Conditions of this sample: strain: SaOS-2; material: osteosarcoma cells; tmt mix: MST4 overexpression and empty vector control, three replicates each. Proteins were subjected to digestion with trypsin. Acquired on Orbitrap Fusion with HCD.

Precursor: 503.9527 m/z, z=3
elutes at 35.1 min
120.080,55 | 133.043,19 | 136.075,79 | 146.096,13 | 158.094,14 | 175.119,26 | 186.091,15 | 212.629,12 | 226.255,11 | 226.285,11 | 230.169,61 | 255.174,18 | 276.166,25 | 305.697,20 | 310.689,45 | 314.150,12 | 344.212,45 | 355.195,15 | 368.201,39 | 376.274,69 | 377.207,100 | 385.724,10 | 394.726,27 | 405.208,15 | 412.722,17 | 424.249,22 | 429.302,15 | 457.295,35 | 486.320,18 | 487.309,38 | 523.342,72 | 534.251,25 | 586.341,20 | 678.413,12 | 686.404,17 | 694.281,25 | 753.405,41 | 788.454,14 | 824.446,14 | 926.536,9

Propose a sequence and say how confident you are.
[TMT6plex]-H[Carbamidomethyl]LTDAYFK[TMT6plex] (prob. 90%)

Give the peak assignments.
b4++ at 377.21; imm Y at 136.08; y2 at 523.34; y1 at 376.27; whole tag at 230.17; imm F at 120.08; b3-H2O++ at 310.69; b4 at 753.41; b4-H2O++ at 368.20; b1 at 424.25; b5++ at 412.72; y3 at 686.40; b5 at 824.45; b1++ at 212.63

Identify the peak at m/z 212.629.
Peak m/z 212.629 -> b1++: the first residue (H), charge 2+.